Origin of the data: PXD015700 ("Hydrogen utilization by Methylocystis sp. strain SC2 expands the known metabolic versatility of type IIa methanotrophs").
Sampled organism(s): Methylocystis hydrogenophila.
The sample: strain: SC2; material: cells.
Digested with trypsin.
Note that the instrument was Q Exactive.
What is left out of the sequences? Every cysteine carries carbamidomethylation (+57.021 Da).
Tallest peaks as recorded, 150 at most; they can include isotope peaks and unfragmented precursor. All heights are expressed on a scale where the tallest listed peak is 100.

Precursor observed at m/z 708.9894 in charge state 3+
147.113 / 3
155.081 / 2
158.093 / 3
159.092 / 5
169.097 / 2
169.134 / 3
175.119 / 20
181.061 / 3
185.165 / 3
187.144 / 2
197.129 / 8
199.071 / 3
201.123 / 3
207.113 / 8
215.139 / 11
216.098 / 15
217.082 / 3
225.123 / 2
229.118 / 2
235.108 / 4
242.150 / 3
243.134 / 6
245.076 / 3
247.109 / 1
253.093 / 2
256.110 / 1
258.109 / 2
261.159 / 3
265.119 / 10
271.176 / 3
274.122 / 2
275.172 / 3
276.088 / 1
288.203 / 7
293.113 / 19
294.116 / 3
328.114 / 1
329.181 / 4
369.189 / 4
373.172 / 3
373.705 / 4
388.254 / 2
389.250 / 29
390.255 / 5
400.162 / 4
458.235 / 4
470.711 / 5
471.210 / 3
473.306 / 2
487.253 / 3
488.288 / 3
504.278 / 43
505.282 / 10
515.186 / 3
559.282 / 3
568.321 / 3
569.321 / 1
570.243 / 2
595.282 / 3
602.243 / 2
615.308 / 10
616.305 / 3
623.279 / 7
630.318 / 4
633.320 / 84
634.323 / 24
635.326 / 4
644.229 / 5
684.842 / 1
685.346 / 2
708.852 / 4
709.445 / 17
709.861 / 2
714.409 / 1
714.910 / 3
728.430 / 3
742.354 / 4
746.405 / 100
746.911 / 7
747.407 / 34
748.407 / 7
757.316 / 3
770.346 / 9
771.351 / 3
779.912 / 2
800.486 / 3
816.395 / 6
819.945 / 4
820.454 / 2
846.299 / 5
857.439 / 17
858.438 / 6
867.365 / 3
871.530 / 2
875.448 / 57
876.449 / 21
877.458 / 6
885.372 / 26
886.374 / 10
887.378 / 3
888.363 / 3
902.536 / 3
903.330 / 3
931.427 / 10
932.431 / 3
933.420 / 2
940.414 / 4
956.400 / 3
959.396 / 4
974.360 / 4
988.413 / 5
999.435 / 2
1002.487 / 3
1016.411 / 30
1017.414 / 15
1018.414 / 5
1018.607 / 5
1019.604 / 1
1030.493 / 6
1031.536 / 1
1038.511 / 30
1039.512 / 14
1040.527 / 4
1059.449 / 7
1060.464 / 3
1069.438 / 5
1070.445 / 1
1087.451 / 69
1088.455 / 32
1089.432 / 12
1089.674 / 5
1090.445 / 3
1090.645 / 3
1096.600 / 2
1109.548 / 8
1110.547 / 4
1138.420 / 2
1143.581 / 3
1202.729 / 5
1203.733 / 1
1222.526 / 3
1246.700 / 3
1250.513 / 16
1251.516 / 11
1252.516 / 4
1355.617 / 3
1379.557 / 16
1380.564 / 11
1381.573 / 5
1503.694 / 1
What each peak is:
- 175.119: y1 +R
- 288.203: y2 +L
- 389.250: y3 +T
- 504.278: y4 +D
- 633.320: y5 +E
- 746.405: y6 +L
- 373.705: y6(2+)
- 875.448: y7 +E
- 1038.511: y8 +Y
- 1109.548: y9 +A
- 1355.617: y11 +DM
- 242.150: b3 +GAI
- 623.279: b6 +EDH
- 770.346: b7 +F
- 885.372: b8 +D
- 1016.411: b9 +M
- 1087.451: b10 +A
- 1250.513: b11 +Y
- 1379.557: b12 +E
- 158.093: y1-17
- 271.176: y2-17
- 487.253: y4-17
- 615.308: y5-18
- 857.439: y7-18
- 867.365: b8-18
- 1069.438: b10-18
- 595.282: a6
- 742.354: a7
- 988.413: a9
- 1222.526: a11
- 187.144: internal TL-28
- 197.129: internal TL-18
- 199.071: internal DT-18
- 207.113: internal AY-28
- 215.139: internal TL
- 217.082: internal DT
- 225.123: internal IE-18
- 235.108: internal AY
- 243.134: internal IE
- 245.076: internal ED
- 253.093: internal DH
- 265.119: internal YE-28
- 293.113: internal YE
- 400.162: internal DHF
- 515.186: internal DHFD
- 294.116: internal YE isotope
- 390.255: y3 isotope
- 505.282: y4 isotope
- 634.323: y5 isotope
- 635.326: y5 2nd isotope
- 747.407: y6 isotope
- 748.407: y6 2nd isotope
- 771.351: b7 isotope
- 858.438: y7-18 isotope
- 876.449: y7 isotope
- 877.458: y7 2nd isotope
- 886.374: b8 isotope
- 887.378: b8 2nd isotope
- 1017.414: b9 isotope
- 1018.414: b9 2nd isotope
- 1039.512: y8 isotope
- 1070.445: b10-18 isotope
- 1088.455: b10 isotope
- 1110.547: y9 isotope
- 1251.516: b11 isotope
- 1252.516: b11 2nd isotope
- 1380.564: b12 isotope
- 1381.573: b12 2nd isotope
Candidate sequences:
1. GAIEDHFDMAYELEDTLR (confidence 99%)
Chemical formula: C92H137N23O33S
Calculated monoisotopic mass: 2123.9470 Da
Share of listed intensity explained: 76%
Backbone bonds with an ion: 13 of 17
From protein: UTP--glucose-1-phosphate uridylyltransferase (galU, A0ABX6EMT8)
Neutral mass: 2123.946 Da
Order not fixed by the main ion series: G1-I3, E4-H6
Further peaks fit a co-eluting peptide: SQIAFADVIVLNK (2+), giving y1 147.113, b2 216.098, b3 329.181, y4 473.306, y7 800.486, y8 871.530